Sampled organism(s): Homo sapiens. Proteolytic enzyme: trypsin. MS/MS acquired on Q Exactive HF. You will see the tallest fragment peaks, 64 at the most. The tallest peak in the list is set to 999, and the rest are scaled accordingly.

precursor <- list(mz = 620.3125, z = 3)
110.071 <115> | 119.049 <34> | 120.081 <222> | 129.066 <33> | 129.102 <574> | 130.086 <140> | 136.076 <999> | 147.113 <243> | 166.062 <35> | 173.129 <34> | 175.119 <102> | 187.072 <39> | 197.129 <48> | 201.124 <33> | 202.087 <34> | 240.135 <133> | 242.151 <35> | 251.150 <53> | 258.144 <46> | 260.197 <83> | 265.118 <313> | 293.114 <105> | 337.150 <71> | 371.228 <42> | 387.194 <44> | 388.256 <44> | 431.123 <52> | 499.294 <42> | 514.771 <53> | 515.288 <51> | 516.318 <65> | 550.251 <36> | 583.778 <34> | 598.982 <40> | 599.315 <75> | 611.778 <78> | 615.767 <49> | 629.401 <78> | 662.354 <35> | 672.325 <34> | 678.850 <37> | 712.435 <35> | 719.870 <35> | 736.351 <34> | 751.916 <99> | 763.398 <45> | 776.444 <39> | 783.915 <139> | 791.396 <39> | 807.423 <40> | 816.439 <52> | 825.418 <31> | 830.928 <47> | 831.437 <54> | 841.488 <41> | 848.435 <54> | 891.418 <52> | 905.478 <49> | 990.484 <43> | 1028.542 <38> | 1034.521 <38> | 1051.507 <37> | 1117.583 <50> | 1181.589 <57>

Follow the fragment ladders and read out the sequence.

The precursor at m/z 620.3125 with charge 3+ has a neutral mass of 1857.916 Da.

y ladder, starting at 19.018 for water plus a proton, read from the C-terminus:
y1 147.113: +128.095 = K
y2 260.197: +113.084 = L/I
y3 388.256: +128.059 = Q
y4 516.318: +128.062 = Q
y5 629.401: +113.083 = L/I
y6 776.444: +147.043 = M(+15.99)
y7 905.478: +129.034 = E
y8 1034.521: +129.043 = E
y9 1181.589: +147.068 = F
Delta (MH+ - last y): 677.33 = a stretch of undetermined residues

b series (read from the N-terminus; start 1.007, a proton):
b2 293.114: +292.107 = perhaps E + Y (order unknown)
b4 550.251: +257.137 = perhaps E + K, or R + T (order unknown)
b6 825.418: +275.167 = perhaps F + K (order unknown)

Between the cleavages of b 550.251 and y 1181.589, by the precursor mass: 128.09 = K

From these steps alone: [292.107][257.137]KFEEM[Oxidation]LQQLK. L = Leu or Ile.

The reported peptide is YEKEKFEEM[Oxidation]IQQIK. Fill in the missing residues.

Gap 292.107 -> YE (292.106)
Gap 257.137 -> KE (257.138)
The peptide's calculated mass is 1857.918 Da.

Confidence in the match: 99%
Fragment ions: 120.081 Imm-F | 129.102 y1-H2O | 130.086 y1-NH3 | 136.076 Imm-Y | 147.113 y1 | 240.135 internal-EK-H2O | 242.151 internal-IQ | 258.144 internal-EK | 260.197 y2 | 265.118 a2 | 293.114 b2 | 371.228 y3-NH3 | 388.256 y3 | 499.294 y4-NH3 | 516.318 y4 | 550.251 b4 | 598.982 p-CH4SO 3+ | 599.315 p-CH4SO 3+ M+1 | 615.767 b9 2+ | 629.401 y5 | 712.435 y6-CH4SO | 719.870 y11 2+ | 736.351 b11 2+ | 751.916 y12-CH4SO 2+ | 776.444 y6 | 783.915 y12 2+ | 816.439 y13-CH4SO 2+ | 825.418 b6 | 848.435 y13 2+ | 905.478 y7 | 1034.521 y8 | 1181.589 y9